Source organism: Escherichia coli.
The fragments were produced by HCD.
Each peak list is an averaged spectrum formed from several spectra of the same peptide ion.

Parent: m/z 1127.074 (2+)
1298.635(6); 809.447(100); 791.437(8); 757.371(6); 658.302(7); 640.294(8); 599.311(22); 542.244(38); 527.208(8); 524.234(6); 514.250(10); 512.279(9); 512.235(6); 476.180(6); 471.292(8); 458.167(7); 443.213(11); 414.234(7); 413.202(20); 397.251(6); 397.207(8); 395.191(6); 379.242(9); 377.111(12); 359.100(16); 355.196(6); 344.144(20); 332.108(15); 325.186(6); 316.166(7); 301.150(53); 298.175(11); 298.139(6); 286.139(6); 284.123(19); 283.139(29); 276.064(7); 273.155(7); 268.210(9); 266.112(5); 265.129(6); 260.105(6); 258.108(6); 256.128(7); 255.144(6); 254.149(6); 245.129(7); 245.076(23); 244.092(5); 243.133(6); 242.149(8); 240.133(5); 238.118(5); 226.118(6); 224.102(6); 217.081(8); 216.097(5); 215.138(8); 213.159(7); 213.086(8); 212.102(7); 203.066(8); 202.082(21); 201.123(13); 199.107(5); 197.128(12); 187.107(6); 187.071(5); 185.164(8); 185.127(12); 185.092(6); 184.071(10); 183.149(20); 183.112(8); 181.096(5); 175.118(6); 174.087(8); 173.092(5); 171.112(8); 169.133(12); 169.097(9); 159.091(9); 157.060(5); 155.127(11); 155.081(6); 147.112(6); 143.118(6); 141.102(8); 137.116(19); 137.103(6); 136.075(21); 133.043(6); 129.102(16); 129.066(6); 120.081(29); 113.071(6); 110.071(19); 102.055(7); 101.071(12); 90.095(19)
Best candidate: NSVIDEVVVC(cam)DTIPLSDEIK(+8), probability 99%
PTMs: carbamidomethylation on C10 and a heavy SILAC label on K20
Chemical formula: C90[13C]6H161N21[15N]2O36S
Protein: Ribose-phosphate pyrophosphokinase (prs, P0A717)
Position in protein: 263-282
Stretches of unproven order: N1-S2, D5-E6, C10-I13, P14-L15
Labelled peaks:
immonium E 102.055
immonium C(cam) 133.043
y1-H2O 137.116
y1 155.127
a2 174.087
b2-H2O 184.071
b2 202.082
y2 268.210
a3 273.155
b3-H2O 283.139
b3-NH3 284.123
int. PLS 298.175
b3 301.150
int. SDE 332.108
int. DEV 344.144
int. C(cam)DT-H2O 359.100
int. C(cam)DT 377.111
y3-H2O 379.242
b4-NH3 397.207
y3 397.251
int. PLSD 413.202
b4 414.234
int. DEVV 443.213
int. VC(cam)DT 476.180
b5-NH3 512.235
y4 512.279
int. PLSDE 542.244
y5 599.311
b6-H2O 640.294
b6 658.302
b7 757.371
y7-H2O 791.437
y7 809.447
y11 1298.635